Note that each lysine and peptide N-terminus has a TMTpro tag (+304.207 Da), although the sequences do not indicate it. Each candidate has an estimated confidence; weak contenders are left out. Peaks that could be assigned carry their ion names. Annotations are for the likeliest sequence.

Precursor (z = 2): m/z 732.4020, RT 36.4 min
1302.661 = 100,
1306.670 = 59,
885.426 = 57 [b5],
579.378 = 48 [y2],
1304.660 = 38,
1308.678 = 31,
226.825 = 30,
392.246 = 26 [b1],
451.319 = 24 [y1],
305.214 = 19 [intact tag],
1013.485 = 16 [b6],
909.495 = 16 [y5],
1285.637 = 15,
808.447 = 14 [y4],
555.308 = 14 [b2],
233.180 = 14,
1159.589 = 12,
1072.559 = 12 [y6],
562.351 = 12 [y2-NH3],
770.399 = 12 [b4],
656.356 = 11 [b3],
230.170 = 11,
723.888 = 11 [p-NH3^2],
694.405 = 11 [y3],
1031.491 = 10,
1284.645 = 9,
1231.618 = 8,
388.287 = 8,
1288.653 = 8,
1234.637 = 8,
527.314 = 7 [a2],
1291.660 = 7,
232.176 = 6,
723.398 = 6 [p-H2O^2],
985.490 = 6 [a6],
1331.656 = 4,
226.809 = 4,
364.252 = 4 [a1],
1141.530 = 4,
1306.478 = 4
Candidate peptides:
* SYTNDQK (very strong)
Modifications: only the fixed ones; Calculated monoisotopic mass: 1462.7913 Da; Mass error: -1.3 ppm; Explained intensity: 45%; Backbone bonds with an ion: 6 of 6; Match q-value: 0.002; Source protein: Glyceraldehyde-3-phosphate dehydrogenase (gapdh, Q6MP20); Residues: 180-186; Protein's organism: Bdellovibrio bacteriovorus

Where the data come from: Protease: trypsin. MS instrument: Orbitrap Fusion Lumos.